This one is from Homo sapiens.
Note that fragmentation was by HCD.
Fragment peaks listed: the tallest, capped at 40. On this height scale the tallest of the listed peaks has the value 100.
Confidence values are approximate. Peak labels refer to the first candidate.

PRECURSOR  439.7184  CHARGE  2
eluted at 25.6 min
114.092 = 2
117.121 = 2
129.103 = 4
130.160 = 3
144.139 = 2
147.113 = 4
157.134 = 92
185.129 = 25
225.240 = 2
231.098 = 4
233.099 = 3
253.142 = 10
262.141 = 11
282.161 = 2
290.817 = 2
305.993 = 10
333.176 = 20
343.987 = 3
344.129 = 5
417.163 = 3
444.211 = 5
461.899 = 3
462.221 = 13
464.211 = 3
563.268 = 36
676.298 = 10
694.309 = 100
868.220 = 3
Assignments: y(1)-H2O = 129.10, y(1) = 147.11, a(2) = 157.13, b(2) = 185.13, internal TE = 231.10, y(2) = 262.14, y(3) = 333.18, internal TEAD = 417.16, y(4)-H2O = 444.21, y(4) = 462.22, y(5) = 563.27, y(6)-H2O = 676.30, y(6) = 694.31
Putative peptide: AIMTEADK, probability 0.99
Mods: none
Elemental formula: C36H63N9O14S
Theoretical neutral mass: 877.4215 Da
Explained intensity: 86%
Protein match: Protein kinase C and casein kinase substrate in neurons protein 1 (PACSIN1, Q9BY11)
Position in protein: 86-93
Precursor neutral mass: 877.422 Da